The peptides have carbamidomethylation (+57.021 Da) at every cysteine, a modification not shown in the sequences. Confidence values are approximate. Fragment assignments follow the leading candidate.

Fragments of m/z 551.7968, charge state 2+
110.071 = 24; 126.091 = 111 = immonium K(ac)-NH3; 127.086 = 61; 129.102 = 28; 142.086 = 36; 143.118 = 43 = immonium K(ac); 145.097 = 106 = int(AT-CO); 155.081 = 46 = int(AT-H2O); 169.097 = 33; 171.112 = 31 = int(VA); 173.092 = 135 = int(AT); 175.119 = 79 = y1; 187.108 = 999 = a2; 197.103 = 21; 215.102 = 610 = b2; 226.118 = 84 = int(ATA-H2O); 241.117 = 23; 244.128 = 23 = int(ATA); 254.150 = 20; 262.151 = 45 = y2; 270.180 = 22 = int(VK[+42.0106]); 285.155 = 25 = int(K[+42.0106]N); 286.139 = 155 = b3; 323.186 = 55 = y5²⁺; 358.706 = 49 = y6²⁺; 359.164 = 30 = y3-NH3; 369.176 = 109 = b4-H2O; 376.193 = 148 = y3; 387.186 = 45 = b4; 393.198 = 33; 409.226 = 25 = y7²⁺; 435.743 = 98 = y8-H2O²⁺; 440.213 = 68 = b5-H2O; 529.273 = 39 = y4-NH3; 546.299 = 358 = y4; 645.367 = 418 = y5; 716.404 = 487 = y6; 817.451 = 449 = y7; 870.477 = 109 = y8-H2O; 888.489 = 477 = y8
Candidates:
- DVATAVK[+42.0106]NSR | 0.99
Modified residues: acetylation on K7 | Elemental formula: C45H79N15O17 | Theoretical neutral mass: 1101.5778 Da | Matched intensity: 95% | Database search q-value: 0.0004 | Taxon: Streptomyces coelicolor | Order taken from the database: D1-V2

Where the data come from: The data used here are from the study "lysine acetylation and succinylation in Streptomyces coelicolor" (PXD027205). Sample species: Streptomyces coelicolor. Mycelium from TSB with 50 mM glucose was lysed in urea buffer with deacetylase inhibitors, TCA-precipitated and trypsin-digested. Acetyl- or succinyl-lysine peptides were enriched with antibody beads and run by nanoLC-MS/MS, data-dependent top 20, on a Q Exactive Orbitrap. The sample was digested using trypsin. Precursors were fragmented using HCD; instrument: Q Exactive HF-X.